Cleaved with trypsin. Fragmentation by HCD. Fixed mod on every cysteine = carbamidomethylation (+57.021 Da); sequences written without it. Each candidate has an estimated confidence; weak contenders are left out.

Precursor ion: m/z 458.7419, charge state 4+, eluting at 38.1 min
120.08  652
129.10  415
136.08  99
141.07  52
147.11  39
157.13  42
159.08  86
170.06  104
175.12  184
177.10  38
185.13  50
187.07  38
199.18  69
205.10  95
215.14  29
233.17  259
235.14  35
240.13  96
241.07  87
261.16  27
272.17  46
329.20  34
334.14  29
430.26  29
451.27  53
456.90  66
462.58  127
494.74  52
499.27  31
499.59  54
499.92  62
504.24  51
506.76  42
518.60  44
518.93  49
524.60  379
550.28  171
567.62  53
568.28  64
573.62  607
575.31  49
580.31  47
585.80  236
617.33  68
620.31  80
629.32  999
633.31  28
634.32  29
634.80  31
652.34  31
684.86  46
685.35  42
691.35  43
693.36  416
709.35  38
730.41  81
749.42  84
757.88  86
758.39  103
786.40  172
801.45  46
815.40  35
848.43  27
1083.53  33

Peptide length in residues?
15 residues.

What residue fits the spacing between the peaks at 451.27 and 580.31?
Observed 129.04, residue mass 129.04, matched to glutamate (E).

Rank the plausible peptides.
* LFGEKSASFREEYIR: 99%

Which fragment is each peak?
imm(F): 120.08
imm(Y): 136.08
int. SA-18: 141.07
int. SA: 159.08
y1: 175.12
int. FG-28: 177.10
int. GE: 187.07
int. FG: 205.10
a2: 233.17
b2: 261.16
int. FGE: 334.14
y3: 451.27
y11^3+: 462.58
y7^2+: 506.76
y13^3+: 524.60
y8^2+: 550.28
y14^3+: 573.62
y4: 580.31
y9^2+: 585.80
y10-18^2+: 620.31
y10^2+: 629.32
y11^2+: 693.36
y5: 709.35
y12^2+: 757.88
y12^2+ isotope: 758.39
y13^2+: 786.40
y6-17: 848.43